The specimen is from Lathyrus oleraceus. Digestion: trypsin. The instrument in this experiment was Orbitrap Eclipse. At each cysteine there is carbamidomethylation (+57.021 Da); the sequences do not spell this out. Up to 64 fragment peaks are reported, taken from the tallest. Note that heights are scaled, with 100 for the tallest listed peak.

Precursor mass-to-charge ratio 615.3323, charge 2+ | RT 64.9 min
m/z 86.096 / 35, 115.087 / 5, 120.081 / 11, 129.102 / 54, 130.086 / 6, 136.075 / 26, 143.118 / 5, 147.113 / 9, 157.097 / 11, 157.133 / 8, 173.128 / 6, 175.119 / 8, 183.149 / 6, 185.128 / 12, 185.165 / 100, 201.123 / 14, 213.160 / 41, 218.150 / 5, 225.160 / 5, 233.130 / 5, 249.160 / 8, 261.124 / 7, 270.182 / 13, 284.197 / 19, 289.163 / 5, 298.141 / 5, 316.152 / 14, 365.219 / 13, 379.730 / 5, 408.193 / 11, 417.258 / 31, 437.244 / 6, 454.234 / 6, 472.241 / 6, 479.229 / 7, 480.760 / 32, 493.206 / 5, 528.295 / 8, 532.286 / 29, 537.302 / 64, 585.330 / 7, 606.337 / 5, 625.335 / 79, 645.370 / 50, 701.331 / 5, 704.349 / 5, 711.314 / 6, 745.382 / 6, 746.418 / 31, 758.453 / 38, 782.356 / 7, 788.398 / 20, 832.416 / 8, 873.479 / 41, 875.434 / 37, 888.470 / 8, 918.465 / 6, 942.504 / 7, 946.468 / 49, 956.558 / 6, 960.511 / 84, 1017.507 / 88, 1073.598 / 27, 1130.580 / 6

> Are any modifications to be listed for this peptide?
No modifications to list.

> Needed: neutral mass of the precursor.
Result 1228.650 Da; calc: (m/z − 1.00728) × 2.

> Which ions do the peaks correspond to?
{"147.11": "y1", "218.15": "y2", "365.22": "y3", "625.34": "y5", "788.40": "y6", "875.43": "y7", "946.47": "y8", "1017.51": "y9", "1130.58": "y10", "213.16": "b2", "284.20": "b3", "129.10": "y1-H2O", "130.09": "y1-NH3", "201.12": "y2-NH3", "185.17": "a2", "157.13": "int(LA-CO)", "185.13": "int(LA)", "233.13": "int(YP-CO)", "261.12": "int(YP)", "408.19": "int(PYF)", "479.23": "int(PYFA)", "86.10": "L/I immonium", "120.08": "F immonium", "136.08": "Y immonium"}

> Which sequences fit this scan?
VLAASYPYFAK
Posterior probability: 0.99